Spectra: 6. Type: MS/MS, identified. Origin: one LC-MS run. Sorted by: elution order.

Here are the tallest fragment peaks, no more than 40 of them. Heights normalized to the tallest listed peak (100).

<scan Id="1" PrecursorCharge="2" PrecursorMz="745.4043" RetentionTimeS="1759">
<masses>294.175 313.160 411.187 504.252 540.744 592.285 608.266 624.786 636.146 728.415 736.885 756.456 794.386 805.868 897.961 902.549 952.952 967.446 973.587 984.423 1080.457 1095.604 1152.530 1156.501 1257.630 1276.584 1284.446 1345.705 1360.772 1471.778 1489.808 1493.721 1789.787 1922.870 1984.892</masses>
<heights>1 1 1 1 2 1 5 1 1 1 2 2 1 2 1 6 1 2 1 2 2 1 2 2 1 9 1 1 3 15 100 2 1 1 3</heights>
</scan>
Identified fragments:
902.549  y7+
973.587  y8+ +A
1360.772  y12+
736.885  precursor-NH3++
1489.808  precursor+
Potential peptides:
  EATTNAPFRLNKK [good, 90%]
Backbone bonds with an ion: 3 of 12; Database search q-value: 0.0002; Order not fixed by the main ion series: A2-N5, P7-K13

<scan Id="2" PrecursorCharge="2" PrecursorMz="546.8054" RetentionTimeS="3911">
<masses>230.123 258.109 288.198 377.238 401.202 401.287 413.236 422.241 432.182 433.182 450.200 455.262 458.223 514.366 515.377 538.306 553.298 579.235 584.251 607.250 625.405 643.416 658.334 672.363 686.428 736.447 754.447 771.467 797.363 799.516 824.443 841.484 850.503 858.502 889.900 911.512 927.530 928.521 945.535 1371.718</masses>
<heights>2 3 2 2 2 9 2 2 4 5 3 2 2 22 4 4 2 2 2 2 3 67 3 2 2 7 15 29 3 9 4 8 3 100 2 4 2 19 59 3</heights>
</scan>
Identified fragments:
288.198  y2+ +LR
401.287  y3+ +I
514.366  y4+ +L
643.416  y5+ +E
771.467  y6+ +Q
858.502  y7+ +S
945.535  y8+ +S
450.200  b4+
579.235  b5+ +E
625.405  y5-H2O+
754.447  y6-NH3+
377.238  y6-H2O++
841.484  y7-NH3+
927.530  y8-H2O+
928.521  y8-NH3+
432.182  b4-H2O+
258.109  internal QE
458.223  internal SQEL
Potential peptides:
  FSSQELILR [firm, 99%]
Backbone bonds with an ion: 7 of 8; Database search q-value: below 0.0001; Order not fixed by the main ion series: L8-R9

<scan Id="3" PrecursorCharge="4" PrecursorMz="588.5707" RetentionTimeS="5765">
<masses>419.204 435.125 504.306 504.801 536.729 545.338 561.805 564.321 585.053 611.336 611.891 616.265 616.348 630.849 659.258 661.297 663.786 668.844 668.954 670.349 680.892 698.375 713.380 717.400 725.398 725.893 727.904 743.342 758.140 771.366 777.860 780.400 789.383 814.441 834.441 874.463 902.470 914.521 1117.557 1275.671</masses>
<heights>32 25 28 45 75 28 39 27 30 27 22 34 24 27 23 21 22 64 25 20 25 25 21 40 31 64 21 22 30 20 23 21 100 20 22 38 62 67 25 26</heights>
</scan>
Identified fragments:
698.375  y5+
561.805  y9++
611.336  y10++ +V
668.844  y11++ +D
725.398  y12++ +I
419.204  b3+ +DFR
789.383  b7+
902.470  b8+ +I
771.366  b7-H2O+
Potential peptides:
  DFRPVSSIIDVDLVPETHRR [good, 90%]
Backbone bonds with an ion: 7 of 19; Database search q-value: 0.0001; Order not fixed by the main ion series: D1-R3, P4-S7, D12-P15, E16-R20

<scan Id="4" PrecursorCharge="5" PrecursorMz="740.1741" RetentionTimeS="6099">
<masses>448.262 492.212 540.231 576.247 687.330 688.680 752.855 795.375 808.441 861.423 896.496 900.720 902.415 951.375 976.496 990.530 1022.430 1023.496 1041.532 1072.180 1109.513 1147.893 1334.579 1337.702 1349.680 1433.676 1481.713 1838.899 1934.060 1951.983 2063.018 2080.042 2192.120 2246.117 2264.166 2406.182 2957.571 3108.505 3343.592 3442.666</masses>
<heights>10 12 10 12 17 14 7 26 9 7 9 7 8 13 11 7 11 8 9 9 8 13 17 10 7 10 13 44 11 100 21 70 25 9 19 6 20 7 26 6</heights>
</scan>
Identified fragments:
1838.899  y16+
1951.983  y17+ +L
976.496  y17++
2080.042  y18+ +Q
2264.166  y20+ +AI
1349.680  y24++
1072.180  y28+++
1147.893  y30+++ +VQ
1433.676  b13+
752.855  b14++ +A
1109.513  b20++
2063.018  y18-NH3+
Potential peptides:
  VGVVQYSHEGTFEAIQLDDERIDSLSSFKEAVK [good, 90%]
Backbone bonds with an ion: 9 of 32; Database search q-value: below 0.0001; Order not fixed by the main ion series: V1-V3, V4-Q5, Y6-E9, G10-E13, D18-E20, R21-K33

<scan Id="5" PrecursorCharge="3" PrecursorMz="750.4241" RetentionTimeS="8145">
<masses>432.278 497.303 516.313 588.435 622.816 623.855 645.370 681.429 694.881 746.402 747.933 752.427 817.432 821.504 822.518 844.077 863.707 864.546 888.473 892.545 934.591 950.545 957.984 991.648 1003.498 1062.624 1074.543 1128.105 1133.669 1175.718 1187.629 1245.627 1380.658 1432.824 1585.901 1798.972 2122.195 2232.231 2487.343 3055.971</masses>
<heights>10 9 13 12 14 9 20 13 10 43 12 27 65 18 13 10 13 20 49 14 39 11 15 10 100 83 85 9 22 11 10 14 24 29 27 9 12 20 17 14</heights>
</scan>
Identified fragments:
516.313  y4+
746.402  y6+ +TE
817.432  y7+ +A
888.473  y8+ +A
1003.498  y9+ +D
1074.543  y10+ +A
1187.629  y11+ +L
622.816  y12++ +G
432.278  b9++
934.591  b10+ +A
1062.624  b12+ +AG
1175.718  b13+ +L
1432.824  b16+ +ADA
752.427  b17++ +A
Potential peptides:
  LRAPGALLAAAGLADAATEIVER [good, 90%]
Backbone bonds with an ion: 10 of 22; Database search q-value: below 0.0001; Order not fixed by the main ion series: L1-A9, T18-E19, I20-R23

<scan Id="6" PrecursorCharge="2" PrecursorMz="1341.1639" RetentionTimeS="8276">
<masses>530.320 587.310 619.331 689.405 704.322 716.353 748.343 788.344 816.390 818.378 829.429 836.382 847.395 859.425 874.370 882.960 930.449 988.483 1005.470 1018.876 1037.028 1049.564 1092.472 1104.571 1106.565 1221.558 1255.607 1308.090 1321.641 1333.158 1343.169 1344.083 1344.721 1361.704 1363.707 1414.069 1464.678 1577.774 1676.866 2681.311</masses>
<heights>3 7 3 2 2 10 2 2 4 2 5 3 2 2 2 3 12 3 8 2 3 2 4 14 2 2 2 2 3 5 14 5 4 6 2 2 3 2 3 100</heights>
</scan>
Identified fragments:
587.310  y6+
716.353  y7+ +E
829.429  y8+ +I
1104.571  y11+ +GFA
1361.704  y14+ +GSL
1676.866  y17+ +SEV
748.343  b7+
1005.470  b10+ +SIG
1221.558  b12+ +SE
1464.678  b15+ +VGS
1577.774  b16+ +L
930.449  b9-H2O+
2681.311  precursor+
Potential peptides:
  SADFVVESIGSEVGSLGFAIEGPSQAK [good, 90%]
Backbone bonds with an ion: 9 of 26; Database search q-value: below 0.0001; Order not fixed by the main ion series: S1-E7, S8-G10, S11-E12, G14-S15, G17-A19, G22-K27

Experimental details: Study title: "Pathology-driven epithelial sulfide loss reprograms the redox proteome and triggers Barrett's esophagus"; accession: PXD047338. The sample was prepared from Homo sapiens. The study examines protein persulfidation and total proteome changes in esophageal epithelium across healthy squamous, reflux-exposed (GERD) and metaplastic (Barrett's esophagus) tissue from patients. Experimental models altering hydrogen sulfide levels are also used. Conditions of this sample: material: esophageal biopsy. Protease used: trypsin. These spectra were measured on timsTOF Pro 2.